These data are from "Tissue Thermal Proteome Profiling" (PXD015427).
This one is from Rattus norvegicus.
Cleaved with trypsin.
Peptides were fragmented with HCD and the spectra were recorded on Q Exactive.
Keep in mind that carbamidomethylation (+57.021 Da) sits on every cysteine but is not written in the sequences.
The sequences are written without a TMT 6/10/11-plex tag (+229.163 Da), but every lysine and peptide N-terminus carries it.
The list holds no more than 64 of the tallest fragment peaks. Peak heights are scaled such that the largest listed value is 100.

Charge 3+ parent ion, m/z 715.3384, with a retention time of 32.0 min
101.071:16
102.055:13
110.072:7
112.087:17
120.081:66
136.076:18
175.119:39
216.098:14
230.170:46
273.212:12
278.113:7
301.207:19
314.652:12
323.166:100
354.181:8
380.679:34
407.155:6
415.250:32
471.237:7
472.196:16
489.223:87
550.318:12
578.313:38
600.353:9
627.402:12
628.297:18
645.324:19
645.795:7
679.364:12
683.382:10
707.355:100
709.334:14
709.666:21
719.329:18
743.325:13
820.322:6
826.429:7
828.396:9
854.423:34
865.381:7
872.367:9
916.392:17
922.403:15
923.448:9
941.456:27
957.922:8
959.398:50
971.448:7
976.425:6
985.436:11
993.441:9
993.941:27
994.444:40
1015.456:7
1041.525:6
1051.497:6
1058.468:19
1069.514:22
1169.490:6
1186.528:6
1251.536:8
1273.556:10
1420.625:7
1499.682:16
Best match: ANYEFSQVSEDRPGCR 99%
Calculated monoisotopic mass: 2142.9956 Da
Mass error: -1.0 ppm
Explained intensity: 84%
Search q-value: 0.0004
Protein: ADP-ribosyl cyclase/cyclic ADP-ribose hydrolase 1 (Cd38, Q64244)
Residues: 2-17
Taxon: Rattus norvegicus
Observed mass: 2142.993 Da
Fragment assignments:
101.071,imm. Q
102.055,imm. E
112.087,imm. R-NH3
120.081,imm. F
136.076,imm. Y
175.119,y1
216.098,internal-SQ
230.170,tag ion
273.212,a1
278.113,internal-NY
301.207,b1
314.652,y5-NH3²⁺
323.166,y5²⁺
380.679,y6²⁺
407.155,internal-NYE
415.250,b2
472.196,y4-NH3
489.223,y4
550.318,a3
578.313,b3
628.297,y5-NH3
645.324,y5
645.795,y11²⁺
679.364,a4
707.355,b4
709.334,precursor-H2O³⁺
709.666,precursor-NH3³⁺
719.329,y12²⁺
743.325,y6-NH3
826.429,a5
828.396,b12²⁺
854.423,b5
865.381,y14²⁺
872.367,y7-NH3
922.403,y15²⁺
923.448,b6-H2O
941.456,b6
959.398,y8-NH3
976.425,y8
1041.525,a7
1051.497,b7-H2O
1058.468,y9-NH3
1069.514,b7
1186.528,y10-NH3
1273.556,y11-NH3
1420.625,y12-NH3
1499.682,b11